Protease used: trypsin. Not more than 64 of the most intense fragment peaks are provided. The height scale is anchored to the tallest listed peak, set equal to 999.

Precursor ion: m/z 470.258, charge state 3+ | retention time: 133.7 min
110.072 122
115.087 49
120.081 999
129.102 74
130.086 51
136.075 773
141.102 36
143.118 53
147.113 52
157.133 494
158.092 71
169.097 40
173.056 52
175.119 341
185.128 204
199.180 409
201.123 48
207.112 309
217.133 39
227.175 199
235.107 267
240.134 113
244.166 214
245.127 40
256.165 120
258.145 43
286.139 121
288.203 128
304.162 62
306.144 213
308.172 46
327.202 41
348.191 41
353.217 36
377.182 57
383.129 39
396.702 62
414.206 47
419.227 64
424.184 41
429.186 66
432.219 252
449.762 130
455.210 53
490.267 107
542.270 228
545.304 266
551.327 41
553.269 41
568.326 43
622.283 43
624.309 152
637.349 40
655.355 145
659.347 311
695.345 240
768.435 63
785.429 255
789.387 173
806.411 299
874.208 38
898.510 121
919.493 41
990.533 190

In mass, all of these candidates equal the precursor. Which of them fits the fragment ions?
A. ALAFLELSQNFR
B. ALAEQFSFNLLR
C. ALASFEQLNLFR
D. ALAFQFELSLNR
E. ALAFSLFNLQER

The answer is ALAFSLFNLQER, option E. Matches among the b and y ions: 3 for A, 4 for B, 5 for C, 3 for D and 10 for E.

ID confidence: 0.99
Peaks accounted for: 120.081 imm(F); 157.133 a2; 158.092 y1-NH3; 175.119 y1; 185.128 b2; 256.165 b3; 304.162 y2; 306.144 internal-AFS; 348.191 internal-FSL; 414.206 y3-H2O; 419.227 internal-LAFS; 432.219 y3; 490.267 b5; 545.304 y4; 659.347 y5; 789.387 y6-NH3; 806.411 y6; 919.493 y7